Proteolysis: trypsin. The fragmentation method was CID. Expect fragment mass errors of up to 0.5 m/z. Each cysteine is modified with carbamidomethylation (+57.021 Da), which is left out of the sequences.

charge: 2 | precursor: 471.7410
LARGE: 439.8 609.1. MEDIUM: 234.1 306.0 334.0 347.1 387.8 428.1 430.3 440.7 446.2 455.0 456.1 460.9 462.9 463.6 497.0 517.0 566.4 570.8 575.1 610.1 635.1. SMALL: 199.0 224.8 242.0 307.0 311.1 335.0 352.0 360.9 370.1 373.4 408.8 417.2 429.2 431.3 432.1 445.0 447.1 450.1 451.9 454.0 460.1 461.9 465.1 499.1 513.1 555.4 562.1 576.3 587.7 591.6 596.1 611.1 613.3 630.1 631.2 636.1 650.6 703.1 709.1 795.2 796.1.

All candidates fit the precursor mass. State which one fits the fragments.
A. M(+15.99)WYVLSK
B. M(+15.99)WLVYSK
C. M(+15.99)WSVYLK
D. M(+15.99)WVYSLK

The answer is A, M(+15.99)WYVLSK. b and y ions matched to peaks: 10 for A, 7 for B, 4 for C and 6 for D.

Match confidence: secure
Interpreted peaks: 234.1 is y2, 306.0 is a2, 334.0 is b2, 347.1 is y3, 428.1 is y4-H2O, 446.2 is y4, 447.1 is y4 iso1, 462.9 is precursor-H2O++, 463.6 is precursor-NH3++, 497.0 is b3, 596.1 is b4, 609.1 is y5, 610.1 is y5 iso1, 709.1 is b5